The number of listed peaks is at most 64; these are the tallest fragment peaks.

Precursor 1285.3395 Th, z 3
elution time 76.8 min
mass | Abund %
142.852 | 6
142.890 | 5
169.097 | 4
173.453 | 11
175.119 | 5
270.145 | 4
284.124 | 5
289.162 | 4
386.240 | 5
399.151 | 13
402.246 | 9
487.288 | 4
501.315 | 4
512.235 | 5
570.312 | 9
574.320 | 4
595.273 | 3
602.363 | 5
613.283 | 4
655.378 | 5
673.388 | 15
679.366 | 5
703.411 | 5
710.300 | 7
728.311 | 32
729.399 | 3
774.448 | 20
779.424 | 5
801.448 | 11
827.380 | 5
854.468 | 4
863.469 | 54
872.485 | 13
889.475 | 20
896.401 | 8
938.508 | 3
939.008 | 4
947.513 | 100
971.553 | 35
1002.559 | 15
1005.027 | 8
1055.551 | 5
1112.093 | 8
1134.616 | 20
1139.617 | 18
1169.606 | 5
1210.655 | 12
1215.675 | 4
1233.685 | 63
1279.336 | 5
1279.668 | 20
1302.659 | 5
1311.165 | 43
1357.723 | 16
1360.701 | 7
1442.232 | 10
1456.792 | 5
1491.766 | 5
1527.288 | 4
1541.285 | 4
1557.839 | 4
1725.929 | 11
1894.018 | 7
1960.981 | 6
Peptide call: KGSITSVQAVYVPADDLTDPAPATVFAHLDATTVLNR
P(correct): 99%
PTMs: none | Molecular formula: C171H273N45O56 | Monoisotopic mass: 3852.9898 Da | Intensity explained: 89% | Bonds covered: 29 of 36 | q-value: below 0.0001 | Protein match: ATP synthase subunit beta (atpD, A0AA86AK08) | Species: Sulfurospirillum multivorans
Peak annotations: y1 +R (175.119), y2 +N (289.162), y3 +L (402.246), y4 +V (501.315), y5 +T (602.363), y6 +T (703.411), y7 +A (774.448), y8 +D (889.475), y9 +L (1002.559), y10 +H (1139.617), y10 2+ (570.312), y11 +A (1210.655), y12 +F (1357.723), y12 2+ (679.366), y13 +V (1456.792), y14 +T (1557.839), y14 2+ (779.424), y16 +PA (1725.929), y16 2+ (863.469), y18 +PA (1894.018), y18 2+ (947.513), y19 2+ +D (1005.027), y20 2+ +T (1055.551), y21 2+ +L (1112.093), y22 2+ +D (1169.606), y25 2+ +PAD (1311.165), y26 2+ +V (1360.701), y27 2+ +Y (1442.232), y28 2+ +V (1491.766), y29 2+ +A (1527.288), b4 (386.240), b5 +T (487.288), b6 +S (574.320), b7 +V (673.388), b8 +Q (801.448), b9 +A (872.485), b10 +V (971.553), b11 +Y (1134.616), b12 +V (1233.685), b19 (1960.981), y18-H2O 2+ (938.508), y18-NH3 2+ (939.008), y25-NH3 2+ (1302.659), b2-NH3 (169.097), b7-H2O (655.378), b9-H2O (854.468), b12-H2O (1215.675), precursor-H2O 3+ (1279.336), precursor-NH3 3+ (1279.668), internal PAT (270.145), internal PAD (284.124), internal PADD (399.151), internal PADDL (512.235), internal PADDLT (613.283)

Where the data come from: Species in the dataset: Sulfurospirillum multivorans and Sulfurospirillum cavolei NBRC 109482. Sample details: material: cells; extract: crude extract, short SDS gel cleanup. Cleavage enzyme: trypsin. The fragmentation method was HCD, and the measurements were made on Orbitrap Fusion.